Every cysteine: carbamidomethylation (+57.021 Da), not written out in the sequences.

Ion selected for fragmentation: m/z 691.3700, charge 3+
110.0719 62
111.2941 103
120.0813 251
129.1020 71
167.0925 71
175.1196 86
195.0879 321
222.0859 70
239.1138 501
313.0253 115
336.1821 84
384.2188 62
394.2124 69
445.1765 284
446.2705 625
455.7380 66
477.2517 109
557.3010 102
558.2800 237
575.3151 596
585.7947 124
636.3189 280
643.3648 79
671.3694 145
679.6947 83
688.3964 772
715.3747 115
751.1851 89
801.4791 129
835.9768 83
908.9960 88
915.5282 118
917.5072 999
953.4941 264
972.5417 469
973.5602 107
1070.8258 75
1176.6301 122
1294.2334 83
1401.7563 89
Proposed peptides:
#1 THYRIPQGFGNLLEGLTR, probability 0.99
Calculated monoisotopic mass: 2071.0963 Da | Error: -3.9 ppm | Backbone bonds with an ion: 13 of 17 | Protein match: Sperm surface protein Sp17 (SPA17, Q15506) | Species: Homo sapiens
Assigned peaks: y16^2 (917.5072), y6 (688.3964), y4 (446.2705), y5 (575.3151), b2 (239.1138), y9 (972.5417), b11^2 (636.3189), b8 (953.4941), immonium F (120.0813), b4 (558.2800), b5 (671.3694), y7 (801.4791), y11 (1176.6301), y8 (915.5282), b8^2 (477.2517), y5-H2O (557.3010), y13 (1401.7563), y16-NH3^2 (908.9960), y1 (175.1196), b5^2 (336.1821), y15^2 (835.9768), a5 (643.3648), immonium H (110.0719)

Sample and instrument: The analysed material came from Homo sapiens. The spectra were recorded with HCD fragmentation.